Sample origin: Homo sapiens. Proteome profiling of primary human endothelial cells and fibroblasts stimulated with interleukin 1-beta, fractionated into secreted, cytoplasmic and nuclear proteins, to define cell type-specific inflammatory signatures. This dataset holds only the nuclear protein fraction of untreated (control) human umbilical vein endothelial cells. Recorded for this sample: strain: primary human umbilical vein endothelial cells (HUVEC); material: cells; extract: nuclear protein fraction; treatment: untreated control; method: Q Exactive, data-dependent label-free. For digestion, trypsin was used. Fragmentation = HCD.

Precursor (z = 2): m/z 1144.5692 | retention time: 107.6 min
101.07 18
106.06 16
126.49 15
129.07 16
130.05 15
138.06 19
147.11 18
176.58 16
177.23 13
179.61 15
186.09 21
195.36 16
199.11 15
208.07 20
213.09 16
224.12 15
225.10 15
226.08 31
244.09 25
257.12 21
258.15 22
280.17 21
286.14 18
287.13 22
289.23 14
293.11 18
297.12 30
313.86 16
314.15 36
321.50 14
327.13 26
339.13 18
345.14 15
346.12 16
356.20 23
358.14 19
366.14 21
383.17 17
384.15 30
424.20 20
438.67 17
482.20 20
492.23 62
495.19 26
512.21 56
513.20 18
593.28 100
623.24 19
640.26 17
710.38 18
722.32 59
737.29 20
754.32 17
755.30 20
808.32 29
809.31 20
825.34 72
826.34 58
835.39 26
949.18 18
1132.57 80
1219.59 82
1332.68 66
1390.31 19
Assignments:
| m/z | ion |
|---|---|
| 101.07 | immonium Q |
| 147.11 | y1 |
| 186.09 | int. GQ |
| 199.11 | int. PT |
| 226.08 | b2-H2O |
| 244.09 | b2 |
| 257.12 | int. QQ |
| 258.15 | y2-H2O |
| 286.14 | int. SPT |
| 287.13 | int. TGQ |
| 314.15 | int. GQQ |
| 327.13 | b3-H2O |
| 345.14 | b3 |
| 346.12 | int. SEE |
| 384.15 | b4-H2O |
| 492.23 | y4 |
| 512.21 | b5-H2O |
| 513.20 | b5-NH3 |
| 593.28 | y5 |
| 640.26 | b6-H2O |
| 722.32 | y6 |
| 754.32 | b7-H2O |
| 755.30 | b7-NH3 |
| 825.34 | b8-H2O |
| 826.34 | b8-NH3 |
| 835.39 | y7 |
| 1132.57 | y10 |
| 1219.59 | y11 |
| 1332.68 | y12 |
Shortlist: {"ENTGQQNAIISPTVLETSEEK": 0.99}
Modifications: none | Molecular formula: C95H158N26O39 | Calculated mass: 2287.1179 Da | Mass error: +2.6 ppm | Explained intensity: 62% | Taxon: Homo sapiens